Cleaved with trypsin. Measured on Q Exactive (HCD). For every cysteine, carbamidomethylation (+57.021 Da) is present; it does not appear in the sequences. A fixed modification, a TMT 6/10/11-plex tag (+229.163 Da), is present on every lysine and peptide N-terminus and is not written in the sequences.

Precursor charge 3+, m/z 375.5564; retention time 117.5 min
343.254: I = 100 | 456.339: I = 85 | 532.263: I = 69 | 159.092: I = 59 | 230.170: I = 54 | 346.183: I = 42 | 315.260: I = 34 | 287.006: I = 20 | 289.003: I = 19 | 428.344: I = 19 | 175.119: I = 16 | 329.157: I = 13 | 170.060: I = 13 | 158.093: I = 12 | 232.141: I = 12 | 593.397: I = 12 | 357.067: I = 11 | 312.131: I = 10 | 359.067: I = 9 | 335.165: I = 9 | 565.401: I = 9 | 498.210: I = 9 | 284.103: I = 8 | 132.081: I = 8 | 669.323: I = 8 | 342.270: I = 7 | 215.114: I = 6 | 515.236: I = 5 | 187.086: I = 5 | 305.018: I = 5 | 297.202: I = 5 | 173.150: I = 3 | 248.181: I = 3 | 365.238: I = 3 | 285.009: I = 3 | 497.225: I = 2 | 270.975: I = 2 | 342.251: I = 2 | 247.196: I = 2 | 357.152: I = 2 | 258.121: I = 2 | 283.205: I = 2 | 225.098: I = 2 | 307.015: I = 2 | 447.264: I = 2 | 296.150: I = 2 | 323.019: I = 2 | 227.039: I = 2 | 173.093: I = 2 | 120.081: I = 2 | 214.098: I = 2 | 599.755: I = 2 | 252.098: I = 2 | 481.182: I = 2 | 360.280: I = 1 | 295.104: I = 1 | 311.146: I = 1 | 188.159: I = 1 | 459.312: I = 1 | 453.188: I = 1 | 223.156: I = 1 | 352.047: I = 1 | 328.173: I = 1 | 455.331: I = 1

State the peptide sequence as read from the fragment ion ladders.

The precursor at m/z 375.5564, charge 3+, has a neutral mass of 1123.647 Da.

y series, read from the C-terminus, starting from water plus a proton (19.018):
y1 175.119: +156.101 = R
y2 232.141: +57.022 = G
y3 346.183: +114.042 = N
y4 532.263: +186.080 = W
y5 669.323: +137.060 = H
Last y -> MH+ (whole peptide): 455.33 = perhaps L/I + L/I, after taking off the terminal +229.16

The b series is read from the N-terminus and starts from a proton (1.007):
b1 343.254: +342.247 = L/I with the terminal +229.16
b2 456.339: +113.085 = L/I
b3 593.397: +137.058 = H

Peptide matched to the spectrum: LLHWNGR, computed mass 1123.645 Da. The mass differences alone cannot distinguish L from I.

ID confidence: 99%
Peaks accounted for:
158.093	y1-NH3
159.092	imm W
175.119	y1
215.114	y2-NH3
230.170	cleaved tag
232.141	y2
258.121	y4-NH3^2+
297.202	b3^2+
315.260	a1
328.173	y3-H2O
329.157	y3-NH3
335.165	y5^2+
343.254	b1
346.183	y3
428.344	a2
447.264	b5^2+
456.339	b2
515.236	y4-NH3
532.263	y4
565.401	a3
593.397	b3
669.323	y5